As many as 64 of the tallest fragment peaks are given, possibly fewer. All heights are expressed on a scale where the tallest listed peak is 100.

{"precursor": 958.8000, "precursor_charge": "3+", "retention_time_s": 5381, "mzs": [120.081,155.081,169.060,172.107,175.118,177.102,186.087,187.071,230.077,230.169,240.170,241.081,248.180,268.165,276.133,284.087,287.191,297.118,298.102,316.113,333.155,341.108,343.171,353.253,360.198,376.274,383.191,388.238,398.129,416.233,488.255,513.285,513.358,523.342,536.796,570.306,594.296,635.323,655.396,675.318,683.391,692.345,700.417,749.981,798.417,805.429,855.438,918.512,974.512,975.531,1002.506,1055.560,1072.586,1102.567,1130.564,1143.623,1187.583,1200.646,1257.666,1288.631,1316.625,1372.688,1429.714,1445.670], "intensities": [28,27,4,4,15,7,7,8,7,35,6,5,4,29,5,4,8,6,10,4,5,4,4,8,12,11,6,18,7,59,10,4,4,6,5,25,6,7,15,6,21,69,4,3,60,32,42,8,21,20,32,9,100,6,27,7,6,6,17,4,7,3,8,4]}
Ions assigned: y1 +R = 175.118, y3 +GQ = 360.198, y4 +Q = 488.255, y5 +F = 635.323, y6 +G = 692.345, y7 +I = 805.429, y8 +L = 918.512, y9 +G = 975.531, y10 +P = 1072.586, y10^2+ = 536.796, y11 +A = 1143.623, y12 +G = 1200.646, y13 +G = 1257.666, y14 +D = 1372.688, y15 +G = 1429.714, b1 +[TMT6plex]-G = 287.191, b2 +E = 416.233, b3 +P = 513.285, b4 +G = 570.306, b5 +L = 683.391, b6 +D = 798.417, b7 +G = 855.438, b8 +F = 1002.506, b9 +Q = 1130.564, b10 +G = 1187.583, b11 +E = 1316.625, b12 +E = 1445.670, y3-NH3 = 343.171, y6-NH3 = 675.318, y10-NH3 = 1055.560, a2 = 388.238, a5 = 655.396, a8 = 974.512, a9 = 1102.567, a11 = 1288.631, internal PG = 155.081, internal GE-H2O = 169.060, internal QG = 186.087, internal GE = 187.071, internal GDG = 230.077, internal PGL = 268.165, internal FQ = 276.133, internal GEE-H2O = 298.102, internal GEE = 316.113, internal GFQ = 333.155, internal PGLD = 383.191, immonium F = 120.081, intact tag = 230.169
Leading candidate: [TMT6plex]-GEPGLDGFQGEEGDGGAPGLIGFQGQR
P(correct): 99%
Theoretical neutral mass: 2873.3783 Da | Explained intensity: 91% | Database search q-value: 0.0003 | From protein: Viking, isoform A (vkg, Q9VMV5) | Position in protein: 1430-1456 | Protein's organism: Drosophila melanogaster | Precursor neutral mass: 2873.378 Da | Order not shown by the fragments: G25-Q26

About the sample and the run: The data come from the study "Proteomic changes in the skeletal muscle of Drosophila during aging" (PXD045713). Taxon: Drosophila melanogaster. The digestion used trypsin. Spectra from Orbitrap Fusion, fragmentation method HCD.